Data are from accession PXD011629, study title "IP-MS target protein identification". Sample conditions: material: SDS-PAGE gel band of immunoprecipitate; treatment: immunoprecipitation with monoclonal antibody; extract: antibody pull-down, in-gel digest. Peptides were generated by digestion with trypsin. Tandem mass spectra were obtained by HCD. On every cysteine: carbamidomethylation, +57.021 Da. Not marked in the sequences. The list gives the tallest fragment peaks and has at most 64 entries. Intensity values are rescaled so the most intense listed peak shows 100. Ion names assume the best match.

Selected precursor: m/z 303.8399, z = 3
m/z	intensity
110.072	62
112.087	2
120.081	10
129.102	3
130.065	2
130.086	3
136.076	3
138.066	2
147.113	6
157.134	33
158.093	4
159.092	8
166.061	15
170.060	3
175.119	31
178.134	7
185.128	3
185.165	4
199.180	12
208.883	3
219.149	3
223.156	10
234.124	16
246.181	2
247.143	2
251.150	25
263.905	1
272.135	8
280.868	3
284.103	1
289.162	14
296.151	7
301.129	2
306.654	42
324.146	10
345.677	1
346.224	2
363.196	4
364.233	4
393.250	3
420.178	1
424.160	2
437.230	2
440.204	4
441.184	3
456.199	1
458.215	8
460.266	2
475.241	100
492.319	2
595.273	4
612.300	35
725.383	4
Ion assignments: 175.119: y1 +R, 289.162: y2 +N, 475.241: y3 +W, 612.300: y4 +H, 306.654: y4 2+, 725.383: y5 +L, 363.196: y5 2+, 185.128: b2 +AL, 158.093: y1-NH3, 272.135: y2-NH3, 458.215: y3-NH3, 595.273: y4-NH3, 157.134: a2, 223.156: internal-LH-CO, 251.150: internal-LH, 296.151: internal-HW-CO, 301.129: internal-WN, 324.146: internal-HW, 364.233: internal-LLH, 437.230: internal-LHW, 110.072: immonium H, 112.087: immonium R-NH3, 159.092: immonium W
Proposed peptide: ALLHWNR, 99%
Elemental formula: C42H64N14O9
Monoisotopic mass: 908.4981 Da
Precursor mass error: -0.2 ppm
Backbone bonds with an ion: 5 of 6
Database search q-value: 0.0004
Protein match: Protein sel-1 homolog 1 (SEL1L, Q9UBV2)
Position in protein: 614-620
Precursor neutral mass: 908.498 Da
Stretches of unproven order: A1-L2